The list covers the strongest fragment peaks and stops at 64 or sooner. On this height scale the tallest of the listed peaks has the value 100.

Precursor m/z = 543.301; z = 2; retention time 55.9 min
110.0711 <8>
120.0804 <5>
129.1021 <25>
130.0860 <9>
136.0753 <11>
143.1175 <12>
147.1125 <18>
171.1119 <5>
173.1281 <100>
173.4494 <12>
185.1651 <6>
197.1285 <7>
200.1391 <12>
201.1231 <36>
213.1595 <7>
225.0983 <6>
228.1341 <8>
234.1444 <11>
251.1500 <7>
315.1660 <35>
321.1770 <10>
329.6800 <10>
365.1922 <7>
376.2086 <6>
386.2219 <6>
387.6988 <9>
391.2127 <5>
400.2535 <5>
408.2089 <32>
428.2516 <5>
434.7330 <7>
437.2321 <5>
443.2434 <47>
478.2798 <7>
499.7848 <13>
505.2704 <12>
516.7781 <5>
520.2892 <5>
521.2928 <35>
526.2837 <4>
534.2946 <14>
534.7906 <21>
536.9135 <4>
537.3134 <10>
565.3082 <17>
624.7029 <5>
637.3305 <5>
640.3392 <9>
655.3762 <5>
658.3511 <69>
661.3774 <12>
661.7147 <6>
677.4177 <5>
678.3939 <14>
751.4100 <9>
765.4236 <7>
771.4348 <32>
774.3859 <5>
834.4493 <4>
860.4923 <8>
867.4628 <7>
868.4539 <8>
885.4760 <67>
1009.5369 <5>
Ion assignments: y1 (147.1125), y2 (234.1444), y3 (321.1770), y4 (408.2089), y5 (521.2928), y6 (658.3511), y6 2+ (329.6800), y7 (771.4348), y7 2+ (386.2219), y8 (885.4760), y8 2+ (443.2434), y9 2+ (499.7848), b2 (201.1231), b3 (315.1660), b4 (428.2516), b5 (565.3082), b6 (678.3939), b7 (765.4236), y1-H2O (129.1021), y1-NH3 (130.0860), y6-H2O (640.3392), y8-H2O (867.4628), y8-NH3 (868.4539), y8-NH3 2+ (434.7330), b8-H2O (834.4493), a2 (173.1281), a4 (400.2535), a5 (537.3134), precursor-H2O 2+ (534.2946), precursor-NH3 2+ (534.7906), internal-LN-CO (200.1391), internal-LN (228.1341), internal-LH (251.1500), internal-NLH (365.1922), internal-LNLH (478.2798), H immonium (110.0711)
Ranking: {"SLNLHLSSSK": "very high"}
Modified residues: none | Monoisotopic mass: 1084.5877 Da | Intensity explained: 79% | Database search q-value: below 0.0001 | Order taken from the database: none

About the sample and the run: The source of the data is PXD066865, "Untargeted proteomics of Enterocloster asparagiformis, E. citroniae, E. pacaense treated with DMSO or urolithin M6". Study of urolithin metabolism by gut Enterocloster species. Cultures of E. asparagiformis, E. citroniae and E. pacaense were treated with urolithin M6 or DMSO vehicle, and untargeted proteomics was used to find proteins induced by the urolithin, leading to a 10-hydroxy urolithin dehydroxylase operon (uxd). Anaerobic cultures treated 4 h with 50 µM urolithin M6 or DMSO; cells pelleted, PBS-washed, sonicated in Tris/NaCl lysis buffer with protease inhibitors; soluble proteins analysed by untargeted LC-MS/MS on an Orbitrap Fusion. Recorded for this sample: material: cell lysate; treatment: vehicle (DMSO); time: 4 h. The protein sample was treated with trypsin for digestion. Analysis was carried out on Orbitrap Fusion.